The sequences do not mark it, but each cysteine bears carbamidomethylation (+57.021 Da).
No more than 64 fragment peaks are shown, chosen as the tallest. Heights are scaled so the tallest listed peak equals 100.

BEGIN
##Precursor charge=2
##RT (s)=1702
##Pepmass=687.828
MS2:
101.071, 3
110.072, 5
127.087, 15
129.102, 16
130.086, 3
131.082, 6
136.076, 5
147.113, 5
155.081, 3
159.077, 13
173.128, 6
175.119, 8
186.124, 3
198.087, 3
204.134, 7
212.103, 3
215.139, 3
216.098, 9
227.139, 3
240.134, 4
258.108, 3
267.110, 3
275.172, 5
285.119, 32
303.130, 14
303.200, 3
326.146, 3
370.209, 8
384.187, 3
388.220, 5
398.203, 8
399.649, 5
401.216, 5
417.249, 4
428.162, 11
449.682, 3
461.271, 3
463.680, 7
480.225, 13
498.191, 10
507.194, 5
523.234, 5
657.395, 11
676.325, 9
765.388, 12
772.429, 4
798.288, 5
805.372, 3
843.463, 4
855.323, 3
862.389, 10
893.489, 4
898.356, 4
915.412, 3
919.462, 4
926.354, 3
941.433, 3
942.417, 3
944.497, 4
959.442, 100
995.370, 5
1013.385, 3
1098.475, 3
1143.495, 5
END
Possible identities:
  SAGSIPGESSTPER, probability 99%
Mods: none | Protein: RHD domain-containing protein (DPMN_096311, A0A9D4L9H9) | Position in protein: 95-108 | Species: Dreissena polymorpha | Neutral mass: 1373.641 Da
Assignments: 175.12: y(1), 401.22: y(3), 676.33: y(6), 805.37: y(7), 862.39: y(8), 959.44: y(9), 480.23: y(9)^2, 159.08: b(2), 216.10: b(3), 303.13: b(4), 384.19: y(3)-NH3, 941.43: y(9)-H2O, 942.42: y(9)-NH3, 198.09: b(3)-H2O, 285.12: b(4)-H2O, 398.20: b(5)-H2O, 131.08: a(2), 127.09: internal PG-CO, 155.08: internal PG

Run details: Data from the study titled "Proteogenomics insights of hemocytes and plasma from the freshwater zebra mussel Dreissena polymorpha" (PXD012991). Sampled organism(s): Dreissena polymorpha. The peptides result from digestion with trypsin. Spectra were acquired on Q Exactive.